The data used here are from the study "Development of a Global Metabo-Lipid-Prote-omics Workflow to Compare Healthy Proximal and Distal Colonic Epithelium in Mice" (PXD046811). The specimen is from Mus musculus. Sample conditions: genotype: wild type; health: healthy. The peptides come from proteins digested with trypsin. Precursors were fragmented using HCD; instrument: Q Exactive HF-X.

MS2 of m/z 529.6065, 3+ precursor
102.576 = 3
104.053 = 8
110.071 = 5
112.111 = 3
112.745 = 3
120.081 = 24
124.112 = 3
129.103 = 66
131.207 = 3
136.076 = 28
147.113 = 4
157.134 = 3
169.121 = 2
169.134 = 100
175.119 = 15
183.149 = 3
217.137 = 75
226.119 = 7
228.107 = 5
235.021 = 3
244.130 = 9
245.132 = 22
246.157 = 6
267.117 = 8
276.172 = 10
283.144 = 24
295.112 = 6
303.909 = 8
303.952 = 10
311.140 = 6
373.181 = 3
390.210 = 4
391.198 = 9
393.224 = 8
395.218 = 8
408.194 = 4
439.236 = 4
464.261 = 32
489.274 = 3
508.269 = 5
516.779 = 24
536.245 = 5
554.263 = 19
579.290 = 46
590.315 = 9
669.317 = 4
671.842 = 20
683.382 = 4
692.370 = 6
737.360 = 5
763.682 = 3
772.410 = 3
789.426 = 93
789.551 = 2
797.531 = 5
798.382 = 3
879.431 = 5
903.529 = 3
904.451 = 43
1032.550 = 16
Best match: LMYFKDPLDAFAR (prob. 99%)
Molecular formula: C75H111N17O19S; Calculated mass: 1585.7963 Da; Precursor error: +0.9 ppm; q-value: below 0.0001; Neutral mass: 1585.798 Da
Assignments: 104.053: imm M | 120.081: imm F | 136.076: imm Y | 175.119: y1 | 217.137: a2 | 244.130: internal KD | 245.132: b2 | 246.157: y2 | 267.117: internal MY-CO | 276.172: internal FK | 283.144: internal YF-CO | 295.112: internal MY | 311.140: internal YF | 391.198: internal FKD | 393.224: y3 | 395.218: y7^2 | 408.194: b3 | 439.236: internal YFK | 464.261: y4 | 508.269: y9-NH3^2 | 516.779: y9^2 | 554.263: internal YFKD | 579.290: y5 | 590.315: y10^2 | 671.842: y11^2 | 692.370: y6 | 737.360: y12^2 | 772.410: y7-NH3 | 789.426: y7 | 798.382: b6 | 904.451: y8 | 1032.550: y9